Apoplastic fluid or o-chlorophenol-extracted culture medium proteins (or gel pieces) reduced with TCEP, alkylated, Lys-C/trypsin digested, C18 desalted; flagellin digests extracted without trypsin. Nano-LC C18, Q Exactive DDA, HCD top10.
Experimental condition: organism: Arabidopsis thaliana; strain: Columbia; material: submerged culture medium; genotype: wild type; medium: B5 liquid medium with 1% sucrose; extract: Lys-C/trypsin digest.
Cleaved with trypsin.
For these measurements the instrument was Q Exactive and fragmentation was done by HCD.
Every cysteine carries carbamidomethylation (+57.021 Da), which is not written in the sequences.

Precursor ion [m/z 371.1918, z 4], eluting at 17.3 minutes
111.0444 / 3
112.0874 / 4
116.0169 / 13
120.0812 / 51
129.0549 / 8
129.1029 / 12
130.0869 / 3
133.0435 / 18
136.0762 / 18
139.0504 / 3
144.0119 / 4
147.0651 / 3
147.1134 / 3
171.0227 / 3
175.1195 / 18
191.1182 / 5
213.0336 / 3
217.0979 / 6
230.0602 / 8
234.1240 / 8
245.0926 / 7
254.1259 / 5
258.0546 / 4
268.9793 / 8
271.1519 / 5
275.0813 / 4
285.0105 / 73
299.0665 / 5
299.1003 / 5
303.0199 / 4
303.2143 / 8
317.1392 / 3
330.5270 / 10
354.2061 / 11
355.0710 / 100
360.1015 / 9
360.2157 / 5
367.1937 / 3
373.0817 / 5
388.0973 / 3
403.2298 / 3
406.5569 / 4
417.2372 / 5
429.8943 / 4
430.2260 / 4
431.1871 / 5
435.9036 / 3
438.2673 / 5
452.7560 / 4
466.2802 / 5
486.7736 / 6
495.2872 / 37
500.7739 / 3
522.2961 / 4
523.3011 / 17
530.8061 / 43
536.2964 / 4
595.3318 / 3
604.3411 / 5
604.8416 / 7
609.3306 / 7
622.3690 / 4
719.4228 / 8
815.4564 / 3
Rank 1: unknown
Neutral mass: 1480.738 Da